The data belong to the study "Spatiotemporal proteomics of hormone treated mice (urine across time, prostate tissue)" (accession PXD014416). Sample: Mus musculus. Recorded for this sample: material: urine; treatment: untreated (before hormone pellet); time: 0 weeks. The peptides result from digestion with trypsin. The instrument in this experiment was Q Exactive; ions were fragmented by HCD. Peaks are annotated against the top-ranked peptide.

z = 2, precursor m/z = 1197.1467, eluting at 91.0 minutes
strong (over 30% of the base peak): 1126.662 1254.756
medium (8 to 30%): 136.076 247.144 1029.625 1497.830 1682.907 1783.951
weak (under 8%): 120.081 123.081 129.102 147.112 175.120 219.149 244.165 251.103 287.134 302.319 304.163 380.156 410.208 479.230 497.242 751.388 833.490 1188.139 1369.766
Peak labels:
* 175.120 = y1 +R
* 304.163 = y2 +E
* 833.490 = y7
* 1029.625 = y9 +PV
* 1126.662 = y10 +P
* 1254.756 = y11 +K
* 1369.766 = y12 +D
* 1497.830 = y14 +GA
* 1682.907 = y16 +GQ
* 1783.951 = y17 +T
* 247.144 = b2 +VF
* 410.208 = b3 +Y
* 497.242 = b4 +S
* 287.134 = y2-NH3
* 479.230 = b4-H2O
* 219.149 = a2
* 1188.139 = precursor-H2O 2+
* 251.103 = int YS
* 120.081 = F immonium
* 136.076 = Y immonium
Match: VFYSITGQGADKPPVGVFIIER
Confidence in the match: very strong, 99%
Not ruled out: n/a
Modified residues: none
Formula: C112H173N27O31
Backbone bonds with an ion: 13 of 21
Protein: Cadherin-1 (Cdh1, P09803)
Protein positions: 190-211
Protein's organism: Mus musculus
Observed mass: 2392.279 Da